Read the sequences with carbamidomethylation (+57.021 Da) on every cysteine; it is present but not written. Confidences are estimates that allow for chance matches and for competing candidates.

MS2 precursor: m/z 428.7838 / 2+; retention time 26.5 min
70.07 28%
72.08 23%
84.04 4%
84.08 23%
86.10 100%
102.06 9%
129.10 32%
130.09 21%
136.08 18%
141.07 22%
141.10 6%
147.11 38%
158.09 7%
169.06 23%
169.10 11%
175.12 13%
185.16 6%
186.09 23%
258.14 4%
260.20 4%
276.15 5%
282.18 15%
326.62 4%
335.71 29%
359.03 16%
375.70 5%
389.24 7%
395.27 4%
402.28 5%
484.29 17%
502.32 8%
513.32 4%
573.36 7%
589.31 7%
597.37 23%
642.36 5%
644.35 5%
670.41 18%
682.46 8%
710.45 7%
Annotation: immonium L/I (86.10), y1 (147.11), y1-H2O (129.10), immonium K-NH3 (84.08), b5 (597.37), immonium V (72.08), y1-NH3 (130.09), b4 (484.29), immonium E (102.06), y4 (502.32), a6 (682.46), b6 (710.45), y2 (260.20), immonium E-H2O (84.04)
Candidate: RVVELIK
Reliability: 0.95
Mods: none; Theoretical neutral mass: 855.5542 Da; Order not shown by the fragments: R1-V3

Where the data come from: Sample organism: Moorella thermoacetica ATCC 39073. The study asks how sporulation temperature affects the structure and protein composition of Moorella thermoacetica spores. Spores were produced at the optimal (55 °C) or low-limit (45 °C) temperature, and total spore protein extracts were compared by label-free shotgun proteomics on three biological replicates per temperature. The sample: strain: ATCC 39073; material: spores; treatment: sporulation at 55 °C; medium: meat liver agar; extract: total spore protein extract. The enzyme used for digestion was trypsin. Spectra were acquired by HCD fragmentation; the instrument was Exactive Plus.